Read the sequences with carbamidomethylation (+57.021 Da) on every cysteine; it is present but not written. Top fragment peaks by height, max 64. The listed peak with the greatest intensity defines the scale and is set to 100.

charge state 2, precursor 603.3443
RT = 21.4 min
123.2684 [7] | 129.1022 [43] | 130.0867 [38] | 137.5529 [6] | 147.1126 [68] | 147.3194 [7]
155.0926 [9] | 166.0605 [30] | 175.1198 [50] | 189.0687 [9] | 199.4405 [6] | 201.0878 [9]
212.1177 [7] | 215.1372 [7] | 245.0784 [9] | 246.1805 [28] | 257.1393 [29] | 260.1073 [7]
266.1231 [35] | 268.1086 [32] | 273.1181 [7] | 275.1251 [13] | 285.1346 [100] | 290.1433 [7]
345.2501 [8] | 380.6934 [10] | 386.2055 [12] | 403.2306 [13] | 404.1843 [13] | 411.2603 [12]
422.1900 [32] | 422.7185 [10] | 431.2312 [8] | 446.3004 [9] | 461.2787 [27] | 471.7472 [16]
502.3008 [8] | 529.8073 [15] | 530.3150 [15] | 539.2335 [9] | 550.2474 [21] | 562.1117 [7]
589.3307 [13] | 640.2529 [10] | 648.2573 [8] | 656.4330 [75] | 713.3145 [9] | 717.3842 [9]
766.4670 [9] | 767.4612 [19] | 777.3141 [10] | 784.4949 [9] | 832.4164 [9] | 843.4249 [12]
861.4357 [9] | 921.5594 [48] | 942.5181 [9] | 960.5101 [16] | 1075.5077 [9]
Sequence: FHHQPLTVVK
Confidence: very strong
Modified residues: none | Calculated mass: 1204.6717 Da | Error: +2.0 ppm | Backbone bonds with an ion: 8 of 9 | Source protein: Fe(3+) dicitrate-binding periplasmic protein FecB (fecB, P15028) | Termini: one end was not made by the enzyme | Order not fixed by the main ion series: P5-L6
Fragment ions:
285.1346	b2
656.4330	y6
147.1126	y1
921.5594	y8
129.1022	y1-H2O
130.0867	y1-NH3
266.1231	HQ internal
422.1900	b3
257.1393	a2
246.1805	y2
461.2787	y8(2+)
550.2474	b4
767.4612	y7-NH3
960.5101	b8
471.7472	b8-H2O(2+)
529.8073	y9(2+)
275.1251	HH internal
404.1843	b3-H2O
843.4249	b7-H2O
411.2603	PLTV internal
380.6934	b6(2+)
861.4357	b7
784.4949	y7
446.3004	y4
345.2501	y3
215.1372	LT internal

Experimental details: Species listed for the study: Escherichia coli and Saccharomyces cerevisiae. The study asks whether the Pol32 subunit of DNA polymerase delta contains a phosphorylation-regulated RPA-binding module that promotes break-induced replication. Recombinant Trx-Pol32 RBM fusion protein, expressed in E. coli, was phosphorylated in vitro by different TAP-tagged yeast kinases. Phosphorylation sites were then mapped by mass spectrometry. Sample conditions: material: recombinant Trx-Pol32 RBM (aa 248-264) fusion protein expressed in E. coli; treatment: in vitro kinase reaction with TAP-tagged Cdc7. Cleaved with trypsin. Fragmentation by HCD; spectra measured on Orbitrap Exploris 480.